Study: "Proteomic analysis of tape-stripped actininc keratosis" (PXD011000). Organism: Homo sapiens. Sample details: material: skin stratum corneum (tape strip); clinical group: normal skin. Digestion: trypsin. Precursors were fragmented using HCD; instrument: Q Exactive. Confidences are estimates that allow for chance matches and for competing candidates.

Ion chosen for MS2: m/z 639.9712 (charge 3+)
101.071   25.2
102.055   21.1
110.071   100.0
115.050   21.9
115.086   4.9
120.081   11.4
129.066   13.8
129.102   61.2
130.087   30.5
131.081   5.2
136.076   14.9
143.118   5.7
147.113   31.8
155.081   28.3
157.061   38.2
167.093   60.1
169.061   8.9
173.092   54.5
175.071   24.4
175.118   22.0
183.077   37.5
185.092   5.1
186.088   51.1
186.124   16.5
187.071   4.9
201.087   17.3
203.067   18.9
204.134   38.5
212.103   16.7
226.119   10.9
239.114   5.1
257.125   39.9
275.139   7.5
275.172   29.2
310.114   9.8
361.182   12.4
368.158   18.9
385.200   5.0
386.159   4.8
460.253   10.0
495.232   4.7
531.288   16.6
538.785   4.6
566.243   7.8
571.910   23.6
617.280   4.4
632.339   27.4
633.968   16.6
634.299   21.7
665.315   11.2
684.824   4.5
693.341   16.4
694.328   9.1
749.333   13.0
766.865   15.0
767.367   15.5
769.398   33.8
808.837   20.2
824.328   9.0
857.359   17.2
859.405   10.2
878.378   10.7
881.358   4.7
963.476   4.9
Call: EAGQFGHDIH[Carbamidomethyl]HTAGQAGK
Match confidence: 85%
Other contenders: -
PTMs: carbamidomethylation on H10
Monoisotopic mass: 1916.8878 Da
Cleavages seen: 12 of 17
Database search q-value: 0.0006
Neutral mass: 1916.892 Da
Ions assigned:
- 101.071: Imm-Q
- 102.055: a1
- 110.071: Imm-H
- 120.081: Imm-F
- 129.066: int(AG)
- 129.102: y1-H2O
- 130.087: y1-NH3
- 147.113: y1
- 173.092: a2
- 183.077: b2-H2O
- 186.088: int(GQ)
- 186.124: y2-H2O
- 201.087: b2
- 204.134: y2
- 239.114: int(HT)
- 257.125: int(AGQ)
- 275.172: y3
- 310.114: int(GHD)
- 368.158: b4-H2O
- 385.200: y8^2+
- 460.253: y5
- 531.288: y6
- 538.785: y10^2+
- 632.339: y7
- 633.968: prec-H2O^3+
- 634.299: prec-NH3^3+
- 684.824: y13-NH3^2+
- 693.341: y13^2+
- 749.333: b14-H2O^2+
- 766.865: y14^2+
- 767.367: y14^2+ M+1
- 769.398: y8
- 824.328: b8-H2O
- 859.405: y16^2+
- 963.476: y9